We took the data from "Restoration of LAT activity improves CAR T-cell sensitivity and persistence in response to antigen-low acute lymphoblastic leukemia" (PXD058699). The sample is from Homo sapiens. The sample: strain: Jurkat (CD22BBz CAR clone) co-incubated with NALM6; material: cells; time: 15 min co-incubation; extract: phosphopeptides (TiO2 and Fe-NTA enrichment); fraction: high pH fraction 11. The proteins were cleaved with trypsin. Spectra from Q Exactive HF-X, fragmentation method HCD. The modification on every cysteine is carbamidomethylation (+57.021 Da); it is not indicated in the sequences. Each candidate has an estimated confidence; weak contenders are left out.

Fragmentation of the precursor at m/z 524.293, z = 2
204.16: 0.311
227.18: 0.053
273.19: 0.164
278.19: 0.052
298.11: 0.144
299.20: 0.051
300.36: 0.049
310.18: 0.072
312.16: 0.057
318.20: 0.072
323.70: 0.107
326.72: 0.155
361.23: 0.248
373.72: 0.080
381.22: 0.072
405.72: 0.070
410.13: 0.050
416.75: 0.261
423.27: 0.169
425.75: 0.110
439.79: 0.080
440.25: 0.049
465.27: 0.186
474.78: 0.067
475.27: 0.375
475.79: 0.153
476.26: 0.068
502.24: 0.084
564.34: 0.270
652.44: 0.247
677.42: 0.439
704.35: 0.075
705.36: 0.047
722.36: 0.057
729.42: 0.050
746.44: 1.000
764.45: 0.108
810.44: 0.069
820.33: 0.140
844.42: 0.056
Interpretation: AK[+4.0251]S[+79.9663]IVFHR[+6.0201]
Confidence in the match: very high
Calculated mass: 1046.5672 Da | Measured neutral mass: 1046.571 Da
What each peak is:
y2 +HR[+6.0201]: 318.20
y3 +F: 465.27
y4 +V: 564.34
y5 +I: 677.42
y6 +S[+79.9663]: 844.42
b2 +AK[+4.0251]: 204.16
y6-98: 746.44
y6-98^2: 373.72
y7-98^2: 439.79
b3-98: 273.19